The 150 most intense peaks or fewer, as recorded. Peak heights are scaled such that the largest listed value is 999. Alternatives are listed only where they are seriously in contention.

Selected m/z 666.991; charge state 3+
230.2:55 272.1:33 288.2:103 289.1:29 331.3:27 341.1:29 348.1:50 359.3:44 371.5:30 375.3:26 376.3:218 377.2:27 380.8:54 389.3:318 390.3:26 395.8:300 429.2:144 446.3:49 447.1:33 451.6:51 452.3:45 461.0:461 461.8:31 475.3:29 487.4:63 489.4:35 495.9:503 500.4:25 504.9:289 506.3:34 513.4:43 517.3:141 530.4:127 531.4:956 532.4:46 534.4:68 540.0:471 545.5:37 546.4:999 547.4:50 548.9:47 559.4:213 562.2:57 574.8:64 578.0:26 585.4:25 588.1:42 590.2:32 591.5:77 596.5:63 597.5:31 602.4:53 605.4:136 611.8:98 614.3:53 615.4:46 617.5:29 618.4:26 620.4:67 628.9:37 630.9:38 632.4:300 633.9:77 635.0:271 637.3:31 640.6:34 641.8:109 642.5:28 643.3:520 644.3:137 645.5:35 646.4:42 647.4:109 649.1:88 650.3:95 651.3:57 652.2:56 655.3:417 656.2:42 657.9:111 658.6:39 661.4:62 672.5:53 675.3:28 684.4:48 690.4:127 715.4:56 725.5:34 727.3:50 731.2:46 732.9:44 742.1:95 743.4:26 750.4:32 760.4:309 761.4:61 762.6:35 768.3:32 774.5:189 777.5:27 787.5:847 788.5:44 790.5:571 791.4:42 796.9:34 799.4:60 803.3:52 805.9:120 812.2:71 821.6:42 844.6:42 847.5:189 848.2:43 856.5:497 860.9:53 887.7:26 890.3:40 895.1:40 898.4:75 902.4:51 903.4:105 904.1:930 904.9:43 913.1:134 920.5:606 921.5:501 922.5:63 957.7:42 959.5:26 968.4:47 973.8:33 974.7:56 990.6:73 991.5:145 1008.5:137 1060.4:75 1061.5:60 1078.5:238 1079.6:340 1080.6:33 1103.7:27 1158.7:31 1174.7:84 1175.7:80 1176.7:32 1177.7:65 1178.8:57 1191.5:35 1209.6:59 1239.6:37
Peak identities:
288.2  y2 +IR
389.3  y3 +T
517.3  y4 +Q
632.4  y5 +D
760.4  y6 +Q
920.5  y7 +C(cam)
461.0  y7^2
991.5  y8 +A
1078.5  y9 +S
540.0  y9^2
1209.6  y10 +M
605.4  y10^2
530.4  b3 +(tmt)-DGQ
643.3  b4 +I
790.5  b5 +F
395.8  b5^2
1008.5  b7 +MS
504.9  b7^2
1079.6  b8 +A
1239.6  b9 +C(cam)
742.1  b11^2 +QD
805.9  b12^2 +Q
856.5  b13^2 +T
913.1  b14^2 +I
495.9  b7-18^2
847.5  b13-18^2
904.1  b14-18^2
903.4  y7-17 or b6-18
390.3  y3+i
644.3  b4+i
761.4  y6+i
791.4  b5+i
1080.6  b8+i
Leading candidate: (tmt)-DGQIFMSAC(cam)QDQTIR [very high]
Calculated mass: 1997.9502 Da | Intensity explained: 46% | Bond coverage: 12 of 14 | Taxon: Homo sapiens

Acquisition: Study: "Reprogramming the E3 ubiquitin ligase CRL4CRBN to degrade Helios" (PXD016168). The sample under study is from Homo sapiens. The sample: run type: fraction series; strain: Jurkat; material: cells; health: T-cell acute lymphoblastic leukemia cell line; time: 4 hours; tmt channels: vehicle (DMSO) x3, ALV1 1 µM, ALV2 1 µM; fraction: 23. The protease here was trypsin. Acquisition: CID on Orbitrap Fusion Lumos. Fragment masses are of low resolution, good to about 0.5 m/z.